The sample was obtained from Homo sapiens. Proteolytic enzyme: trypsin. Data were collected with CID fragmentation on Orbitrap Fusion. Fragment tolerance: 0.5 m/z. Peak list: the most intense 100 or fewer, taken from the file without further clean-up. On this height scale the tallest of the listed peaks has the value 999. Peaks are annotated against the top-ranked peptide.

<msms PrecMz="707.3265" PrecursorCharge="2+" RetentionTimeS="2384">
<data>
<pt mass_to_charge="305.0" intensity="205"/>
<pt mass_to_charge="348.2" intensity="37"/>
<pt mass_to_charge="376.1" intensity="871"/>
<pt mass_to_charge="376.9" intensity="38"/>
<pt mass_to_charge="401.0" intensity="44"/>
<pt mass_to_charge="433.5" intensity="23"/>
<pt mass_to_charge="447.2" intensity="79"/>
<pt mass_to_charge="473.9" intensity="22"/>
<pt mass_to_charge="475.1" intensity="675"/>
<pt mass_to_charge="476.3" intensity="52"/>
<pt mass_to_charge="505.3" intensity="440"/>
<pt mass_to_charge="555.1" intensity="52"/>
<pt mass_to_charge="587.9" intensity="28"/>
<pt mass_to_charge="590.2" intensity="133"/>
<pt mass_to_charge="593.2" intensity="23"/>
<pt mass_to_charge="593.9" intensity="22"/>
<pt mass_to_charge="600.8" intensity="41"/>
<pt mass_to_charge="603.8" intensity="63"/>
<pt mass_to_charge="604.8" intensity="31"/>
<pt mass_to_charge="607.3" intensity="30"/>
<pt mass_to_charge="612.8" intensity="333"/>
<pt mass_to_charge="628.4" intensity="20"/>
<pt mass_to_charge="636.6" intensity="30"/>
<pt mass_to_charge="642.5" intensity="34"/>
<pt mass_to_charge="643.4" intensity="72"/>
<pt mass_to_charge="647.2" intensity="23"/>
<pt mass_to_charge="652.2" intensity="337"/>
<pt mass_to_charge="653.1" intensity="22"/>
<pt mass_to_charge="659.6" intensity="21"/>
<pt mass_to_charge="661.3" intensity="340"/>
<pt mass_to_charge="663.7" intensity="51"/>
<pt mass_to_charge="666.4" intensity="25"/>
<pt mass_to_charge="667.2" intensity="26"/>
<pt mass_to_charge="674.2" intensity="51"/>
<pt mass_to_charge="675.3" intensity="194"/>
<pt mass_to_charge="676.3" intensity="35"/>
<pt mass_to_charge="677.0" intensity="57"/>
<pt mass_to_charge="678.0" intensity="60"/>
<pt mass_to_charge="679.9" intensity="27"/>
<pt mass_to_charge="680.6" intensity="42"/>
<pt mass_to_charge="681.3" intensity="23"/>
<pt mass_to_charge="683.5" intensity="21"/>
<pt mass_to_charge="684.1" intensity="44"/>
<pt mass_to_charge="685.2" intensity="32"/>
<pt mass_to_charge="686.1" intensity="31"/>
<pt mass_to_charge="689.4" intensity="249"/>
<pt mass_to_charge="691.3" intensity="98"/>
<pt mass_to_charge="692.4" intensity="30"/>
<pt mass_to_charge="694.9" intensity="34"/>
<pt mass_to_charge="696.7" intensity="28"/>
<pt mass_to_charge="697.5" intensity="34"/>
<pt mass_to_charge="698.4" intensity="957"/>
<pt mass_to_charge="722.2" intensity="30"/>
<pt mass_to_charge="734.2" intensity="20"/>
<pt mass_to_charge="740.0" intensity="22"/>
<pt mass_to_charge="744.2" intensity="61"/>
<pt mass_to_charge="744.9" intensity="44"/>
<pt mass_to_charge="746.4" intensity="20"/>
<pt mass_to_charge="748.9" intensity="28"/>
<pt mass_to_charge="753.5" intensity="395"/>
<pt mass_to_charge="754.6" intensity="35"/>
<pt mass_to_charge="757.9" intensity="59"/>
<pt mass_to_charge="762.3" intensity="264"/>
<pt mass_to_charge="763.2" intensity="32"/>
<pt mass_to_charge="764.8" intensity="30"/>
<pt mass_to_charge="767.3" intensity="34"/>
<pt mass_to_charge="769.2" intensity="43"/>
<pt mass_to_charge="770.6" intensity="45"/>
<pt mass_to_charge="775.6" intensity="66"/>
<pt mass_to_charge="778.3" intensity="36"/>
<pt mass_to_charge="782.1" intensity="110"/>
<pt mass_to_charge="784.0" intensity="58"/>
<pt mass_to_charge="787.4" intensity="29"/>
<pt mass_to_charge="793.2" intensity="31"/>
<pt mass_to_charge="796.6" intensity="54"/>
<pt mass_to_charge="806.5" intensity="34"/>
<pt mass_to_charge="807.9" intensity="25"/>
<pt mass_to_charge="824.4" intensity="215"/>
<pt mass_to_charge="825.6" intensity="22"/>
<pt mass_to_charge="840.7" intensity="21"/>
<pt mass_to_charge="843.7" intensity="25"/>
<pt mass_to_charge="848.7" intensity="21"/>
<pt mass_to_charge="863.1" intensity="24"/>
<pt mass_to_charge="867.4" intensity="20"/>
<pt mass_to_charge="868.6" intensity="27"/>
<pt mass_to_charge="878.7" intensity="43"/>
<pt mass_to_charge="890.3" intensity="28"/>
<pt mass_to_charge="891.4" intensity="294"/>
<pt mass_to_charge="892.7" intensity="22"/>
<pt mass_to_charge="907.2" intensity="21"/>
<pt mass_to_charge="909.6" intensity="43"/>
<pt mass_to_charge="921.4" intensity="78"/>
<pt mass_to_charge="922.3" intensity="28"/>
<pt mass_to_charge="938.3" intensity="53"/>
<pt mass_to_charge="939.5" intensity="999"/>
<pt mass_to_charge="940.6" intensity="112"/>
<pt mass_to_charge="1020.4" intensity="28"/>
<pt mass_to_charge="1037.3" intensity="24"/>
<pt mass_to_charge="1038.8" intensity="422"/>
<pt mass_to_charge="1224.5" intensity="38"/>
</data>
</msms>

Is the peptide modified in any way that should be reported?
Yes, it has acetylation on the N-terminus, oxidation on M1, oxidation on M8 and a TMT 6/10/11-plex tag on K10.

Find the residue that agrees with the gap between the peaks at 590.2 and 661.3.
The step is 71.1; alanine (A) has residue mass 71.0 and matches it.

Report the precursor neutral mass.
(m/z − 1.00728) × 2 = 1412.638 Da.

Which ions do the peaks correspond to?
{"505.3": "y_2 +EK(tmt)", "652.2": "y_3 +M(ox)", "753.5": "y_4 +T", "824.4": "y_5 +A", "939.5": "y_6 +D", "1038.8": "y_7 +V", "1224.5": "y_9 +DA", "612.8": "y_9++", "305.0": "b_2 +(ac)-M(ox)D", "376.1": "b_3 +A", "475.1": "b_4 +V", "590.2": "b_5 +D", "661.3": "b_6 +A", "762.3": "b_7 +T", "806.5": "y_5-H2O", "744.2": "b_7-H2O", "891.4": "b_8-H2O", "348.2": "a_3", "447.2": "a_4", "698.4": "parent-H2O++", "376.9": "b_3 M+1", "476.3": "b_4 M+1", "653.1": "y_3 M+1", "754.6": "y_4 M+1", "763.2": "b_7 M+1", "825.6": "y_5 M+1", "940.6": "y_6 M+1"}

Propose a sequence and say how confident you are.
(ac)-M(ox)DAVDATM(ox)EK(tmt)
Confidence: 0.99

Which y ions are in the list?
y2, y3, y4, y5, y6, y7 and y9.

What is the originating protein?
Calcyphosin (CAPS, Q13938), residues 87 to 96.

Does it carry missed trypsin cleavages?
Missed sites: 0.

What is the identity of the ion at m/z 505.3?
The peak at m/z 505.3 is assigned to y_2, which represents the last 2 residues (EK), charge 1+.